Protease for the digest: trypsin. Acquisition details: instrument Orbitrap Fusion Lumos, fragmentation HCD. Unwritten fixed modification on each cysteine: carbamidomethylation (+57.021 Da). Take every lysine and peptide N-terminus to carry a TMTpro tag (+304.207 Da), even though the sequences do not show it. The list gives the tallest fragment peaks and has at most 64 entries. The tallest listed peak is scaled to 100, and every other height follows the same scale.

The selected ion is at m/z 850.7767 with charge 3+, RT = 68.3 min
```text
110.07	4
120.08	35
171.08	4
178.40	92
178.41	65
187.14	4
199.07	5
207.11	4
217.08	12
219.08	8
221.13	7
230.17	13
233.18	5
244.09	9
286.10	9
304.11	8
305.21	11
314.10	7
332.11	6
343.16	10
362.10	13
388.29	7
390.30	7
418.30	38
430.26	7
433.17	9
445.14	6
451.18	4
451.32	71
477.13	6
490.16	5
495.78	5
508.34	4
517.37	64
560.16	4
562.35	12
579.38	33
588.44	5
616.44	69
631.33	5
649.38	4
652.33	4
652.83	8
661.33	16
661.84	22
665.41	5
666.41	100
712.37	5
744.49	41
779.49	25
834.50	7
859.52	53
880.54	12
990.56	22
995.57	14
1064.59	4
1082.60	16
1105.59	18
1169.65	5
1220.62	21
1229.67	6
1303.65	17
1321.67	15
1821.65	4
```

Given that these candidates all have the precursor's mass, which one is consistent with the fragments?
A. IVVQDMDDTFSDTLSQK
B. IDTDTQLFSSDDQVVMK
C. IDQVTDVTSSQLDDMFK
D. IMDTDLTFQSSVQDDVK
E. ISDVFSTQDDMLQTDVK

A, namely IVVQDMDDTFSDTLSQK.

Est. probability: 0.99
Peak labels:
| m/z | ion |
|---|---|
| 666.41 | y3 |
| 451.32 | y1 |
| 616.44 | b3 |
| 517.37 | b2 |
| 859.52 | b5 |
| 744.49 | b4 |
| 418.30 | b1 |
| 120.08 | immonium F |
| 579.38 | y2 |
| 779.49 | y4 |
| 990.56 | b6 |
| 1220.62 | b8 |
| 1105.59 | b7 |
| 1303.65 | b9-H2O |
| 1082.60 | y7 |
| 1321.67 | b9 |
| 995.57 | y6 |
| 362.10 | DMD internal |
| 562.35 | y2-NH3 |
| 217.08 | DT internal |
| 880.54 | y5 |
| 305.21 | cleaved tag |
| 343.16 | VQD internal |
| 244.09 | QD internal |
| 286.10 | SDT-H2O internal |
| 304.11 | SDT internal |
| 314.10 | DDT-H2O internal |
| 390.30 | a1 |
| 1229.67 | y8 |
| 332.11 | DDT internal |
| 477.13 | DMDD internal |
| 199.07 | DT-H2O internal |
| 588.44 | a3 |
| 490.16 | QDMD internal |
| 649.38 | y3-NH3 |
| 451.18 | DTFS internal |
| 1064.59 | y7-H2O |